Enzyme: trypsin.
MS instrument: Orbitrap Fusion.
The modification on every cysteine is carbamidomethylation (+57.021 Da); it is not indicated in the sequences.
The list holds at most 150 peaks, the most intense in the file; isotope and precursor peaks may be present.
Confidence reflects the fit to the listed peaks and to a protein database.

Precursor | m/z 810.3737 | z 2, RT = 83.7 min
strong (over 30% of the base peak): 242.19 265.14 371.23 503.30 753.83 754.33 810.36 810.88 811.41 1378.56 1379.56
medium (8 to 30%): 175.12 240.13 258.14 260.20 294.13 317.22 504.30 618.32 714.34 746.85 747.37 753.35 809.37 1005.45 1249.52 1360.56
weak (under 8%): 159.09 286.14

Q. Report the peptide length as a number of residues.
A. Residue count: 13.

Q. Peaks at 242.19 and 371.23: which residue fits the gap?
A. Taking the difference yields 129.04, in agreement with glutamate (E), residue mass 129.04.

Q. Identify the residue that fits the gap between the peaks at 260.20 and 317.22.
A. The gap amounts to 57.02; the matching residue is glycine (G) at residue mass 57.02.

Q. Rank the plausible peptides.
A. LKEEDEEEDWGLK
Chance of being right: 99%

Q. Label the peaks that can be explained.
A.
m/z 260.20: y2
m/z 317.22: y3
m/z 503.30: y4
m/z 618.32: y5
m/z 747.37: y6
m/z 1005.45: y8
m/z 1249.52: y10
m/z 1378.56: y11
m/z 753.83: y12²⁺
m/z 242.19: b2
m/z 371.23: b3
m/z 1360.56: b11
m/z 240.13: int(KE-H2O)
m/z 258.14: int(KE)
m/z 159.09: immonium W
m/z 504.30: y4 iso1
m/z 754.33: y12²⁺ iso1
m/z 1379.56: y11 iso1

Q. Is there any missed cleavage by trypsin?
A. 1 missed: after K2.

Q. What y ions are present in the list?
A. y2, y3, y4, y5, y6, y8, y10, y11 and y12.

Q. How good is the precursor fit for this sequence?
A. m/z calculated: 810.3754. Resulting error: -2.1 ppm.

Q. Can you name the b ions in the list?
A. b2, b3 and b11.